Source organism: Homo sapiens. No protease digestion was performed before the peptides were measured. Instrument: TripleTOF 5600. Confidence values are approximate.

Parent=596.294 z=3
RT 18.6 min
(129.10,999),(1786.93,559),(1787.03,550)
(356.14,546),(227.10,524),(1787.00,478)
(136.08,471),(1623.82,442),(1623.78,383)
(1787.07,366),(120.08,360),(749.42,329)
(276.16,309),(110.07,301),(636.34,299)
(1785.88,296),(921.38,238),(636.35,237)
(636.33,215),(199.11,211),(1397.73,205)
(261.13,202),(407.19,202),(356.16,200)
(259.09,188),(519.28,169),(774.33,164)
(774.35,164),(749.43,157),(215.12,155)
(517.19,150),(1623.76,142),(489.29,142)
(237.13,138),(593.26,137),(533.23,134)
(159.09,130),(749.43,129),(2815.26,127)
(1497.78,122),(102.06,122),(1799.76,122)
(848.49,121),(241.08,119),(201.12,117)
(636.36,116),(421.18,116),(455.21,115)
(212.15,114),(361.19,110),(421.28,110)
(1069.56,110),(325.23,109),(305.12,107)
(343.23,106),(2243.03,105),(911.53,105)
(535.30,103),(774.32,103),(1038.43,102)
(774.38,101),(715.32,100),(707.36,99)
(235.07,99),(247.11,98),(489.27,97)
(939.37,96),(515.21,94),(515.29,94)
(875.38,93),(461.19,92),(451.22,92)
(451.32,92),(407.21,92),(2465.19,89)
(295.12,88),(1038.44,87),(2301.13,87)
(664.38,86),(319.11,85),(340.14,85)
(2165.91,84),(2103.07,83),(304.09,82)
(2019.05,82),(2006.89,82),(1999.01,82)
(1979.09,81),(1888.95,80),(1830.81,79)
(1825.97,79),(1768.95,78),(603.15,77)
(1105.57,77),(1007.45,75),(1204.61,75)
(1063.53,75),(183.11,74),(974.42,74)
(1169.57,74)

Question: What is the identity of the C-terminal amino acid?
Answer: E, that is, glutamate.

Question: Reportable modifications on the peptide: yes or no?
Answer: Yes. To be listed: oxidation on M8.

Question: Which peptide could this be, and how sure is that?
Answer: YPEEVSSM[+15.9949]VLTKMKE
How sure: secure

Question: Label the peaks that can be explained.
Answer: {"136.08": "imm Y", "261.13": "b2", "276.16": "y2", "407.19": "y3", "489.27": "y8-H2O 2+", "535.30": "y4", "636.33": "y5", "749.43": "y6", "774.33": "b7-H2O", "848.49": "y7", "875.38": "b8-CH4SO", "921.38": "b8-H2O", "939.37": "b8", "1038.44": "b9", "1169.57": "y10", "1397.73": "y12", "1623.78": "y14"}

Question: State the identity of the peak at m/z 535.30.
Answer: m/z 535.30, ion y4, the last 4 residues (KMKE), charge 1+.

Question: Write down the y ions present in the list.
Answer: y2, y3, y4, y5, y6, y7, y10, y12 and y14.